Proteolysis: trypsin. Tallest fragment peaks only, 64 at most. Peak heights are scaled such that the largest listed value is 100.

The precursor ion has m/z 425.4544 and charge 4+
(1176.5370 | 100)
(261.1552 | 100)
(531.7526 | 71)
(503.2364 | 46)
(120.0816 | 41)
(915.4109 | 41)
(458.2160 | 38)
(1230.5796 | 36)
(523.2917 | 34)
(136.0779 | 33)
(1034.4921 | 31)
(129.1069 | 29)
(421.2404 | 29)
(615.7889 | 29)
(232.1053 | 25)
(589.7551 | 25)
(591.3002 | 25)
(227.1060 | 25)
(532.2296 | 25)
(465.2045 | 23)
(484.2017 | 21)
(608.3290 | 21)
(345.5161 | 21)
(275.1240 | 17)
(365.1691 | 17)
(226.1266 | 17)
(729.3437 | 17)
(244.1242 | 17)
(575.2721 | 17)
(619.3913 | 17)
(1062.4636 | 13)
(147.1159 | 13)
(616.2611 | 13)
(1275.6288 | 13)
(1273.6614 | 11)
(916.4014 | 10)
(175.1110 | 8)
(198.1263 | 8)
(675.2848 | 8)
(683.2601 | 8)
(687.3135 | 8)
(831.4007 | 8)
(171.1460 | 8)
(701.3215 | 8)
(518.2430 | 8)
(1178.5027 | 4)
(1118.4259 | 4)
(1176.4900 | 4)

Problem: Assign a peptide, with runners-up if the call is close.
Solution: LDHHPEWFNVYNK
Conf.: 0.99

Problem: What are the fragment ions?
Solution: y_1 147.1159 | y_2 261.1552 | y_4 523.2917 | b_4 503.2364 | b_6 729.3437 | b_6²⁺ 365.1691 | b_7 915.4109 | b_7²⁺ 458.2160 | b_8 1062.4636 | b_8²⁺ 531.7526 | b_9 1176.5370 | b_10 1275.6288 | b_12³⁺ 518.2430 | y_1-H2O 129.1069 | y_2-NH3 244.1242 | a_8 1034.4921 | int(PE) 227.1060 | int(HH) 275.1240 | immonium F 120.0816 | immonium Y 136.0779 | b_7 isotope 916.4014

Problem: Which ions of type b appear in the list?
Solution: b4, b6, b7, b8, b9, b10 and b12.

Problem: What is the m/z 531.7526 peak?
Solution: The ion observed at m/z 531.7526 is b_8²⁺. It represents the first 8 residues (LDHHPEWF), charge 2+.

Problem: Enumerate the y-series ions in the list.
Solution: y1, y2 and y4.